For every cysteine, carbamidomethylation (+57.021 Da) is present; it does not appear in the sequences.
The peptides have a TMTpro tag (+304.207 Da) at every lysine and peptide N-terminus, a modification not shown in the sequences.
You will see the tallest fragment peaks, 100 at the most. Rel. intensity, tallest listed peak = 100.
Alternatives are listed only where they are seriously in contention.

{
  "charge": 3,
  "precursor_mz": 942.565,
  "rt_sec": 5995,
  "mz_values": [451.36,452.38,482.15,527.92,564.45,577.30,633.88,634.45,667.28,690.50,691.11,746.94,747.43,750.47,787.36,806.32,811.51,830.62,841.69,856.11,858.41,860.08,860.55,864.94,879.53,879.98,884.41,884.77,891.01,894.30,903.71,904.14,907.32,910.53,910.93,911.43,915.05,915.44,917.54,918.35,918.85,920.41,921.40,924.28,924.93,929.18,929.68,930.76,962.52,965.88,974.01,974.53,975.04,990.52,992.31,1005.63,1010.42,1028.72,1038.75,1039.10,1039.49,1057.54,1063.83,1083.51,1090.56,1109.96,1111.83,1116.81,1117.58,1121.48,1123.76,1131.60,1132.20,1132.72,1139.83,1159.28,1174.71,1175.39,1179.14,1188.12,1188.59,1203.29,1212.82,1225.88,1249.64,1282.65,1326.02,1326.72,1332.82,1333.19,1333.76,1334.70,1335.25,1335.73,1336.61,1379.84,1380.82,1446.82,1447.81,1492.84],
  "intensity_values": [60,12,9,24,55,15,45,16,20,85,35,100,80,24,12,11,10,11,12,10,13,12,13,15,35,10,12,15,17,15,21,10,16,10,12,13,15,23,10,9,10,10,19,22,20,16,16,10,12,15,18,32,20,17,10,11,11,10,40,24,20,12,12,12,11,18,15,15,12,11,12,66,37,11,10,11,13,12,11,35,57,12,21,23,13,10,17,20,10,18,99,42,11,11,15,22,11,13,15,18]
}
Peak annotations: y1 = 451.36; y2 = 564.45; y3 = 750.47; y4 = 879.53; y8 = 1333.76; y8^2 = 667.28; y9 = 1446.82; b4^2 = 527.92; b6^2 = 633.88; b7 = 1379.84; b7^2 = 690.50; b8^2 = 746.94; b10^2 = 860.08; b12^2 = 974.53; b13^2 = 1038.75; b14^2 = 1131.60; b15^2 = 1188.59; y1+i = 452.38; y8+i = 1334.70; b7+i = 1380.82; y9+i = 1447.81
Assignment: TKTDVLILPEEVEWIK, 0.99
Modified residues: only the fixed ones; Theoretical neutral mass: 2824.6772 Da; Backbone bonds with an ion: 9 of 15; Protein match: Endoplasmic reticulum aminopeptidase 1 (ERAP1, Q9NZ08); Protein positions: 584-599; Stretches of unproven order: T1-D4, V5-L6, P9-E10, E11-V12

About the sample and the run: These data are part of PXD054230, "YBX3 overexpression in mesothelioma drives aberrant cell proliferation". Sample species: Homo sapiens. The sample: material: cultured cells; mixed conditions: mesothelioma patient-derived cell lines 7T, 8T, 13T and healthy primary control cells. Protease: trypsin. Which instrument and fragmentation? Orbitrap Fusion Lumos and CID. Fragment tolerance: 0.5 m/z.